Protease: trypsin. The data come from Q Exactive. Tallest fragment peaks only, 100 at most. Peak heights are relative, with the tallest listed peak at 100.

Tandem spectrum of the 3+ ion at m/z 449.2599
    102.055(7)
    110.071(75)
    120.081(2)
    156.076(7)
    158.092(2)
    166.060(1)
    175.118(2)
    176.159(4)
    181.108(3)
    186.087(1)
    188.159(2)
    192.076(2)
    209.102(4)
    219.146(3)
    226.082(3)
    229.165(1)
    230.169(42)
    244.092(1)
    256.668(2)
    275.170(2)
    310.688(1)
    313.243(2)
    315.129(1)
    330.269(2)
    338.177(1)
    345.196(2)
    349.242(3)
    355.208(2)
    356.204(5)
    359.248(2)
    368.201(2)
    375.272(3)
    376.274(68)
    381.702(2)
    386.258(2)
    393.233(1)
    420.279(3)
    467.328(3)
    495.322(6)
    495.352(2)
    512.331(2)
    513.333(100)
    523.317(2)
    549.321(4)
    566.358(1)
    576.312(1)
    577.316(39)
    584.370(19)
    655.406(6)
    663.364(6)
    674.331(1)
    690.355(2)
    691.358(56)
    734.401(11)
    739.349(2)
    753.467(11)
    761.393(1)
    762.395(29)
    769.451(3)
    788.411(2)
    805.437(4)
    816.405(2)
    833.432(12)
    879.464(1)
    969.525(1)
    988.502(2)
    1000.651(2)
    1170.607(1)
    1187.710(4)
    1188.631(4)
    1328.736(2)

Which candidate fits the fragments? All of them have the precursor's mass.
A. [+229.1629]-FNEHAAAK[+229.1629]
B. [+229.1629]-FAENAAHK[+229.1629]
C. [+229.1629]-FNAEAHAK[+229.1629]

Best fit: B

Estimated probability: 0.99
Interpreted peaks: 102.055 [Imm-E] | 110.071 [Imm-H] | 120.081 [Imm-F] | 158.092 [internal NA-28] | 181.108 [internal AH-28] | 186.087 [internal NA] | 209.102 [internal AH] | 226.082 [internal EN-18] | 230.169 [whole tag] | 244.092 [internal EN] | 315.129 [internal AEN] | 349.242 [a1] | 359.248 [y1-17] | 376.274 [y1] | 420.279 [a2] | 495.322 [y2-18] | 513.333 [y2] | 549.321 [a3] | 566.358 [y3-18] | 577.316 [b3] | 584.370 [y3] | 655.406 [y4] | 663.364 [a4] | 674.331 [b4-17] | 691.358 [b4] | 734.401 [a5] | 762.395 [b5] | 769.451 [y5] | 805.437 [a6] | 816.405 [b6-17] | 833.432 [b6] | 969.525 [y7]